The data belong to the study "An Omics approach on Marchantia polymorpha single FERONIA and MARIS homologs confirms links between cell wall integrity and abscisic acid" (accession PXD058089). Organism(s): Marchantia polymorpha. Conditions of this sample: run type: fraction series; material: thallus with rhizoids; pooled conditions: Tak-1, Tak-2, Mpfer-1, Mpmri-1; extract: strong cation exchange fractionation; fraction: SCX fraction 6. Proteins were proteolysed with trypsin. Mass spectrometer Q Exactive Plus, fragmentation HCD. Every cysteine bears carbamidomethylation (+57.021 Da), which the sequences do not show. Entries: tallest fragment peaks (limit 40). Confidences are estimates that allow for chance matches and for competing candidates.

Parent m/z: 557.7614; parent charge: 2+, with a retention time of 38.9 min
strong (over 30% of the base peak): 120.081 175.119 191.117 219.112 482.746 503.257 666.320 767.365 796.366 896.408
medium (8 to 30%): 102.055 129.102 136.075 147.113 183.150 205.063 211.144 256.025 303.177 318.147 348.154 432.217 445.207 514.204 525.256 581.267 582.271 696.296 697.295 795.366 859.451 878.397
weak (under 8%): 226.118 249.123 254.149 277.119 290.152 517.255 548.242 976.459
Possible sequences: {"AFETYAEQR": "99%"}
PTMs: none | Chemical formula: C49H71N13O17 | Calculated mass: 1113.5091 Da | Error: -0.8 ppm | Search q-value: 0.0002 | Organism: Marchantia polymorpha | Measured neutral mass: 1113.508 Da | Order taken from the database: A1-F2
Fragment assignments: 191.117 (a2); 120.081 (F immonium); 767.365 (y6); 896.408 (y7); 219.112 (b2); 666.320 (y5); 503.257 (y4); 175.119 (y1); 136.075 (Y immonium); 303.177 (y2); 878.397 (y7-H2O); 432.217 (y3); 348.154 (b3); 102.055 (E immonium); 277.119 (int FE); 249.123 (int FE-CO)
Looks chimeric with: M[Oxidation]GIVDNYER (2+, m/z 556.76): 205.063 (b2); 318.147 (b3); 581.267 (y4); 696.296 (y5); 795.366 (y6)